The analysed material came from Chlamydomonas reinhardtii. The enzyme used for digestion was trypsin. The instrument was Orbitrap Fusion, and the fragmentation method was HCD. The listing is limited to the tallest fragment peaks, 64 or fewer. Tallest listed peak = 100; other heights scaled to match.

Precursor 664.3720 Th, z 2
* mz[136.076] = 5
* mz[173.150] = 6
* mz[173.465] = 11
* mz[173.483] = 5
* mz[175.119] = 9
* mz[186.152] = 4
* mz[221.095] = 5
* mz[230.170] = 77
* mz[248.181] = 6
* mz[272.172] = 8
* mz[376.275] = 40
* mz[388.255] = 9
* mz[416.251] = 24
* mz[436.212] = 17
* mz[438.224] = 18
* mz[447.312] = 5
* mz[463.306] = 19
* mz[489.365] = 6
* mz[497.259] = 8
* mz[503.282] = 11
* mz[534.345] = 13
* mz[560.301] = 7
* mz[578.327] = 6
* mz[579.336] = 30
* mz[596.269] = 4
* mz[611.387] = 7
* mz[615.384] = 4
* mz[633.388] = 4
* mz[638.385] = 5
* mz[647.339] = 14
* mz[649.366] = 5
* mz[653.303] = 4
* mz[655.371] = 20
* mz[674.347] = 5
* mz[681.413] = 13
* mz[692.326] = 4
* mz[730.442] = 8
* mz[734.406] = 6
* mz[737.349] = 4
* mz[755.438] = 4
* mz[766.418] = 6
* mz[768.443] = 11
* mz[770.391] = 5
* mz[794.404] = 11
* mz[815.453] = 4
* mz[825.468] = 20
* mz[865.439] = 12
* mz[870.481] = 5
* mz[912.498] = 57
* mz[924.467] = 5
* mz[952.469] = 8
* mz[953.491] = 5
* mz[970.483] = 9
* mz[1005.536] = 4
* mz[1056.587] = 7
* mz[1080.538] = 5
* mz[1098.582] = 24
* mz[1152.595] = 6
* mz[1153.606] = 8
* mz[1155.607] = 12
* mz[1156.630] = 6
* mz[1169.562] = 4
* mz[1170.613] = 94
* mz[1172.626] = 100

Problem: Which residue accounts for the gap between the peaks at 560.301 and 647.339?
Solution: Between the peaks lies a gap of 87.038, matching serine (S), for which the residue mass is 87.032.

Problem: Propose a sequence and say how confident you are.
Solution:
#1 (tmt)-WSGSFASK(tmt) (very high)

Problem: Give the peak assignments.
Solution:
376.28  y1
463.31  y2
534.35  y3
681.41  y4
768.44  y5
825.47  y6
912.50  y7
416.25  b1
503.28  b2
560.30  b3
647.34  b4
794.40  b5
865.44  b6
952.47  b7
388.26  a1
655.37  precursor-H2O^2
230.17  intact tag

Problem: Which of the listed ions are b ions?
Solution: b1, b2, b3, b4, b5, b6 and b7.

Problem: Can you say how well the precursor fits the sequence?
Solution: The m/z calculates to 664.3742, so the error is -3.3 ppm.